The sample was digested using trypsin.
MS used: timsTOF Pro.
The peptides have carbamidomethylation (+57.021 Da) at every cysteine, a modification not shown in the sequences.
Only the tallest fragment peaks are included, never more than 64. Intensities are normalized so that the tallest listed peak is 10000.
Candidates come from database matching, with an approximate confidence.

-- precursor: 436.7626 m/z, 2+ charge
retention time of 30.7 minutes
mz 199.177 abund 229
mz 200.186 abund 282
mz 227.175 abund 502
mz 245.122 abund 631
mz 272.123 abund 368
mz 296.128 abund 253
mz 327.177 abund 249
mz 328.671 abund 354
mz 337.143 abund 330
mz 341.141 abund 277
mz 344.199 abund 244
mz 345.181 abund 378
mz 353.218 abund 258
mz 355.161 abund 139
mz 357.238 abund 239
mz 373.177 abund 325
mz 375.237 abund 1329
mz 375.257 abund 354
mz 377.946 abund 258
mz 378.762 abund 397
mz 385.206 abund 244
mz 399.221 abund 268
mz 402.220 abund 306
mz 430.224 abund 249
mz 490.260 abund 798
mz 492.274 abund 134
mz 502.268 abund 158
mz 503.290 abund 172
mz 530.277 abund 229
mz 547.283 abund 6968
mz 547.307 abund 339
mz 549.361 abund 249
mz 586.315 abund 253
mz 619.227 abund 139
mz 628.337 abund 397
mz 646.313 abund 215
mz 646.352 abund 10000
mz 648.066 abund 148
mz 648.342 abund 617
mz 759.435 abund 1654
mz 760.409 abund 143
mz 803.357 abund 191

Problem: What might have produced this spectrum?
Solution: LLVGDISR [99%]

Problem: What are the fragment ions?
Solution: {"b2": 227.175, "y2-17": 245.122, "internal-VGD": 272.123, "y3": 375.237, "internal-LVGD": 385.206, "y4": 490.260, "y5": 547.283, "y6-18": 628.337, "y6": 646.352, "y7": 759.435}